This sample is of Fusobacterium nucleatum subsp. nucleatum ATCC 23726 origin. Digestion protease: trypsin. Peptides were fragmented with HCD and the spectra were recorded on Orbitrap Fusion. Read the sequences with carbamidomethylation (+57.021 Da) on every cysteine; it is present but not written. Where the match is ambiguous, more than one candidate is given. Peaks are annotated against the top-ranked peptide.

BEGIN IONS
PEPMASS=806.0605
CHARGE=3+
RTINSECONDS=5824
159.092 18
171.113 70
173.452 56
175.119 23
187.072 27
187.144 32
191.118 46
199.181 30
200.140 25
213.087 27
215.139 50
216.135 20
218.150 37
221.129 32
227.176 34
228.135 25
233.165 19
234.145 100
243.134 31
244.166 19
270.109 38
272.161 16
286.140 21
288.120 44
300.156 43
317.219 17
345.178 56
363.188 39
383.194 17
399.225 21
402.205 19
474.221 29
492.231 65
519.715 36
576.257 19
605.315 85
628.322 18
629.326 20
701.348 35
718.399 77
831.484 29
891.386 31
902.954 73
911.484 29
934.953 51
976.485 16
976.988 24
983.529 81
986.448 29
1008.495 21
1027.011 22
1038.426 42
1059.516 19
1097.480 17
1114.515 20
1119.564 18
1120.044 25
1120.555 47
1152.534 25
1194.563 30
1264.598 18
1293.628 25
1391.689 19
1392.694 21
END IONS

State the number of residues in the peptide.
20 residues long.

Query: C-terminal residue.
K, lysine.

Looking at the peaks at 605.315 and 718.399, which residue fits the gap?
A residue mass of 113.084, that of leucine or isoleucine (L/I), matches the observed gap of 113.084.

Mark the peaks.
y2 at 234.145, y3 at 363.188, y4 at 492.231, y5 at 605.315, y6 at 718.399, y7 at 831.484, y15^2 at 934.953, y16^2 at 1008.495, b2 at 171.113, b3 at 300.156, y2-H2O at 216.135, y3-H2O at 345.178, y4-H2O at 474.221, y15-CH4SO^2 at 902.954, y16-CH4SO^2 at 976.485, b4-H2O at 383.194, a3 at 272.161, int. GET-H2O at 270.109, int. GET at 288.120, y16-CH4SO^2+i at 976.988

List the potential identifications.
LGETFPERDTYEM[Oxidation]ILLEESK 90% or IGETFPERDTYEM[Oxidation]ILLEESK 5%

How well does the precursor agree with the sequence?
Theoretical m/z = 806.0578, thus error = +3.4 ppm.

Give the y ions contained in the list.
y2, y3, y4, y5, y6, y7, y15 and y16.

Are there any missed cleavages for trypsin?
Yes; the enzyme missed 1, after R8.

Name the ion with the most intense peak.
The peak at m/z 234.145 is the ion y2, which here means the last 2 residues (SK), charge 1+.